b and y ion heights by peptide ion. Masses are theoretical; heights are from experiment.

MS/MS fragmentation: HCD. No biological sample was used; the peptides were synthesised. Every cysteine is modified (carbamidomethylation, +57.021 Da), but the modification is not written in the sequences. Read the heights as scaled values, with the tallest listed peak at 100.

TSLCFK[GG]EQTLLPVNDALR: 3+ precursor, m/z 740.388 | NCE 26
175.119 <1> <y1>;
189.087 <4> <b2>;
302.171 <2> <b3>;
359.240 <2> <y3>;
392.719 <28> <y7++>;
449.261 <6> <y8++>;
462.202 <4> <b4>;
474.267 <1> <y4>;
554.758 <1> <b8++>;
588.310 <7> <y5>;
605.282 <5> <b9++>;
609.270 <2> <b5>;
661.824 <6> <b10++>;
687.378 <5> <y6>;
718.366 <3> <b11++>;
784.431 <100> <y7>;
851.408 <3> <b6>;
897.515 <15> <y8>;
980.451 <1> <b7>;
1010.599 <3> <y9>;
1108.509 <1> <b8>;
1111.647 <2> <y10>;
1209.557 <1> <b9>;
1322.641 <2> <b10>;
1435.725 <2> <b11>

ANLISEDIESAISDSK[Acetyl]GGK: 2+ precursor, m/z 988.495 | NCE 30
147.113 <2> <y1>;
186.087 <58> <b2>;
204.134 <2> <y2>;
261.156 <16> <y3>;
299.171 <100> <b3>;
412.255 <16> <b4>;
431.261 <10> <y4>;
499.287 <5> <b5>;
518.293 <29> <y5>;
628.330 <2> <b6>;
633.320 <14> <y6>;
720.352 <59> <y7>;
743.357 <12> <b7>;
833.436 <32> <y8>;
839.413 <6> <y16++>;
856.441 <6> <b8>;
904.473 <22> <y9>;
985.484 <2> <b9>;
991.505 <48> <y10>;
1120.548 <54> <y11>;
1143.553 <2> <b11>;
1233.632 <23> <y12>;
1348.659 <22> <y13>;
1477.702 <17> <y14>;
1564.734 <55> <y15>;
1677.818 <6> <y16>

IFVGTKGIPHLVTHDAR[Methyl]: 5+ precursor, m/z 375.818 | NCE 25
189.135 <10> <y1>;
256.632 <17> <y4++>;
260.172 <79> <y2>;
261.160 <3> <b2>;
307.156 <18> <y5++>;
321.510 <10> <y8+++>;
323.700 <2> <b6++>;
353.861 <42> <y9+++>;
356.690 <14> <y6++>;
375.199 <51> <y3>;
410.563 <2> <y11+++>;
413.233 <30> <y7++>;
453.261 <22> <y12+++>;
455.275 <2> <b13+++>;
457.279 <14> <b9++>;
481.762 <29> <y8++>;
486.944 <8> <y13+++>;
505.951 <100> <y14+++>;
512.258 <22> <y4>;
518.297 <2> <b5>;
525.808 <4> <b10++>;
530.288 <85> <y9++>;
538.974 <20> <y15+++>;
539.303 <18> <b15+++>;
586.830 <2> <y10++>;
613.305 <61> <y5>;
615.341 <34> <y11++>;
679.389 <23> <y12++>;
703.414 <6> <b7>;
712.374 <60> <y6>;
758.423 <1> <y14++>;
825.458 <28> <y7>;
962.517 <4> <y8>;
1059.569 <4> <y9>

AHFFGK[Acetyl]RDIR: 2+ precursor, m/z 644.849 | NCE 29
175.119 <10> <y1>;
209.103 <17> <b2>;
288.203 <100> <y2>;
356.172 <7> <b3>;
403.230 <1> <y3>;
609.331 <3> <y9++>;
886.468 <1> <b7>;
933.526 <2> <y7>;
1001.495 <89> <b8>;
1080.595 <1> <y8>;
1114.579 <3> <b9>